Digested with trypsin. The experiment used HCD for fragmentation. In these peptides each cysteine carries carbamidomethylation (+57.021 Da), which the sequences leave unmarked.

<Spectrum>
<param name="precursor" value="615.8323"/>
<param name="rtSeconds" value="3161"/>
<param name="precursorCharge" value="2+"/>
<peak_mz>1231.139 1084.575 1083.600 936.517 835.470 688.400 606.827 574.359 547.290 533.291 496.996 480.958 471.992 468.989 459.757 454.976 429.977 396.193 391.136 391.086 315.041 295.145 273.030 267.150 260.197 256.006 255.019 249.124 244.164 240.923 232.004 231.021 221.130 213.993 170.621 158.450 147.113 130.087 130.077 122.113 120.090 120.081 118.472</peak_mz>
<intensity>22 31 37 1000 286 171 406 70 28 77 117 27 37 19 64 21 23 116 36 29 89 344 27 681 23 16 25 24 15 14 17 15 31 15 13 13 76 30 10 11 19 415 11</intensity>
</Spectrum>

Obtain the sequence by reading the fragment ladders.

Precursor record: m/z 615.8323 | charge 2+ | neutral mass 1229.650 Da.

y series, C-terminal end first, starting from the mass of water plus a proton (19.018):
y1 147.113: +128.095 = K
y2 260.197: +113.084 = L/I
y 574.359: +314.162 = possibly K + W (order not shown)
y 688.400: +114.041 = N
y 835.470: +147.070 = F
y 936.517: +101.047 = T
What remains between the final y ion and the whole peptide (MH+)? 294.14 = possibly F + F

b series | from N-terminus | start H+ (1.007):
b2 295.145: +294.138 = possibly F + F
b3 396.193: +101.048 = T

Partial sequence: {294.138}TFN{314.162}LK. Read L as L or I.

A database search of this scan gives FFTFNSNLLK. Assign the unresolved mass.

FF accounts for the 294.138 gap (calc. 294.137).
SNL accounts for the 314.162 gap (calc. 314.159).
Calculated mass 1229.644 Da; observed 1229.650 Da.

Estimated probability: 0.99
Matched peaks: y1+ at 147.113, y2+ at 260.197, y5+ at 574.359, y6+ at 688.400, y7+ at 835.470, y8+ at 936.517, b2+ at 295.145, b3+ at 396.193, y1-NH3+ at 130.087, y8-H2O++ at 459.757, y9-H2O++ at 533.291, a2+ at 267.150, parent-H2O++ at 606.827, internal-FT-CO at 221.130, internal-FT at 249.124, immonium F at 120.081